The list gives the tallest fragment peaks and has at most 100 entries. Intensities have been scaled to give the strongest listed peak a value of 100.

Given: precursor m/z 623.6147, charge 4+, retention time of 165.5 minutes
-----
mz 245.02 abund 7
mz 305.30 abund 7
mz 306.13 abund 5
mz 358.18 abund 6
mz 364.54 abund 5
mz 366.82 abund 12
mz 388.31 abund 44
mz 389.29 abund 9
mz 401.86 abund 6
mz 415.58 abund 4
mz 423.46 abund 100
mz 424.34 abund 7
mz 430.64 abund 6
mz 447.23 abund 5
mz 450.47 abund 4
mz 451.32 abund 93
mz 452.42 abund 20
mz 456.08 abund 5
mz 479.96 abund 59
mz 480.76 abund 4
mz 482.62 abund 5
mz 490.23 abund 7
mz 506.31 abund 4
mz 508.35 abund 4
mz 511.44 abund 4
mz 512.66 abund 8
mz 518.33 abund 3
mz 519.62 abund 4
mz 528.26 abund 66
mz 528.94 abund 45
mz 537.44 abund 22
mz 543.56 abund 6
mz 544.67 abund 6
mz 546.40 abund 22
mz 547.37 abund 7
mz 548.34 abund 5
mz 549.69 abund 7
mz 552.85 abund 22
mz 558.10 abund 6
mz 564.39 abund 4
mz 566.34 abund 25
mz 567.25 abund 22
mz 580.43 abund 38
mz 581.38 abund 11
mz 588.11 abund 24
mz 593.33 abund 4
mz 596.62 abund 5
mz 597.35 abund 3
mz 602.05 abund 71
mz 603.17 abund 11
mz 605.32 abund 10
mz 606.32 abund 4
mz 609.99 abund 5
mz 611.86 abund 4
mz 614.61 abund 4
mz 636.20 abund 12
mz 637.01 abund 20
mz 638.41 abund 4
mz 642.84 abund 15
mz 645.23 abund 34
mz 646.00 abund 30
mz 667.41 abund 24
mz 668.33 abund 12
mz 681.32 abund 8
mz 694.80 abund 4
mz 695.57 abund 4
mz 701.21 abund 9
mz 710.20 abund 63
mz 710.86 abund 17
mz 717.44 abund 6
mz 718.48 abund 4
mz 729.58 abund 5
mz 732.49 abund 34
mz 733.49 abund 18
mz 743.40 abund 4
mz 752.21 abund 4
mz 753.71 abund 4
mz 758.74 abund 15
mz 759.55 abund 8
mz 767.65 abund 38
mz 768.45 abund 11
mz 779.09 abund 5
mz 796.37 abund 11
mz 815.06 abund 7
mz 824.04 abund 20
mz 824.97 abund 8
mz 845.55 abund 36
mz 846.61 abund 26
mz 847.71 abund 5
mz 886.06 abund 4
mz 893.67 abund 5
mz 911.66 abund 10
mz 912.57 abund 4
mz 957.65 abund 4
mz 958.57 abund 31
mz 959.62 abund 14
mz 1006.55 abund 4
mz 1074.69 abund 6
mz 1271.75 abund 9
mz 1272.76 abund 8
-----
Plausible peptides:
* [TMTpro]-LQWLLDESFK[TMTpro]GDK[TMTpro] (confidence 0.99)
Modifications: a TMTpro tag on the N-terminus, a TMTpro tag on K10 and a TMTpro tag on K13
Elemental formula: C97[13C]21H186N20[15N]6O31
Monoisotopic mass: 2490.4304 Da
Mass error: -0.3 ppm
Bonds covered: 7 of 12
Source protein: Endoplasmic reticulum aminopeptidase 1 (ERAP1, Q9NZ08)
Taxon: Homo sapiens
Neutral mass: 2490.430 Da
Residues the ladder does not order: L1-Q2, E7-G11
Labelled peaks:
y1+: 451.32
y2+: 566.34
y7++: 710.20
y8++: 767.65
y9++: 824.04
b2+: 546.40
b3+: 732.49
b3++: 366.82
b4+: 845.55
b4++: 423.46
b5+: 958.57
b6++: 537.44
y3-H2O+: 605.32
a2+: 518.33
b7++ or y5++: 602.05
b8++ or y6++: 645.23
b8-H2O+ or y6-H2O+: 1271.75
y1+ isotope: 452.42
b2+ isotope: 547.37
b3+ isotope: 733.49
b5+ isotope: 959.62

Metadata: The specimen is from Homo sapiens. Sample details: strain: HEK293T; material: cell lysate, soluble fraction after heating; treatment: thermal gradient 42-62 °C (PISA); fraction: 3. Cleaved with trypsin. Acquired on Orbitrap Eclipse with CID. Fragment tolerance: 0.5 m/z.